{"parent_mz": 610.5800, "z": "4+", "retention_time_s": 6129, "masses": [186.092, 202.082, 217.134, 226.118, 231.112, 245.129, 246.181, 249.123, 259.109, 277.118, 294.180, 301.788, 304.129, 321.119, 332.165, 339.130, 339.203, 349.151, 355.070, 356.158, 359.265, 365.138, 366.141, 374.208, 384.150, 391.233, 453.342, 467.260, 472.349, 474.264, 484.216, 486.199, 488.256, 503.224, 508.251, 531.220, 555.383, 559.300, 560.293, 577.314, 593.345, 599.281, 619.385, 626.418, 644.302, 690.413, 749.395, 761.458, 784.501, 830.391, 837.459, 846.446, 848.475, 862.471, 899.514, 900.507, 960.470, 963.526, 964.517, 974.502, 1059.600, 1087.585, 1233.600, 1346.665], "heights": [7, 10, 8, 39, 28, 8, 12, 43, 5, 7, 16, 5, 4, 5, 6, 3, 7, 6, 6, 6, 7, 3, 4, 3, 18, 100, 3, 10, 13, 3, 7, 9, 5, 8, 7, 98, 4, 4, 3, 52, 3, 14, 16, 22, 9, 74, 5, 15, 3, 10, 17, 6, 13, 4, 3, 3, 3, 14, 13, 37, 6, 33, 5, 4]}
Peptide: EFPQLQLEHQLIDSAAM[+15.9949]LLVK
Probability correct: 90%
Calculated monoisotopic mass: 2438.2879 Da | Intensity explained: 21% | Observed mass: 2438.291 Da | Order taken from the database: E1-F2, P3-I12, D13-S14, V20-K21
Ions assigned: 249.123 (a2), 619.385 (y5), 761.458 (y7), 963.526 (y9), 472.349 (y4), 246.181 (y2), 467.260 (internal PQLQ), 508.251 (internal QLEH), 339.203 (internal PQL), 277.118 (b2), 484.216 (b4-H2O), 359.265 (y3), 356.158 (b3-H2O), 332.165 (internal AM[+15.9949]L), 259.109 (b2-H2O), 1233.600 (b10-NH3), 1346.665 (b11-NH3), 555.383 (y5-CH4SO), 374.208 (internal M[+15.9949]LL), 899.514 (y9-CH4SO)

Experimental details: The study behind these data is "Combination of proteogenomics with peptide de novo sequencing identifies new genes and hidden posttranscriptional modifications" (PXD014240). Material from Sordaria macrospora was analysed. Proteogenomics study refining the genome annotation of the model fungus Sordaria macrospora by combining database searches, six-frame translation and de novo peptide sequencing. Wild-type mycelium was grown in different media (BMM, CM, SWG) and for different times (2 to 7 days) to cover developmental and physiological states, including detection of A-to-I RNA editing events. Sample details: strain: R19027 (wild type); genotype: wild type; genome: PRJNA391581; material: mycelium; time: 7 days; medium: BMM liquid medium; method: trypsin digestion, pH 8. Proteolytic enzyme: trypsin.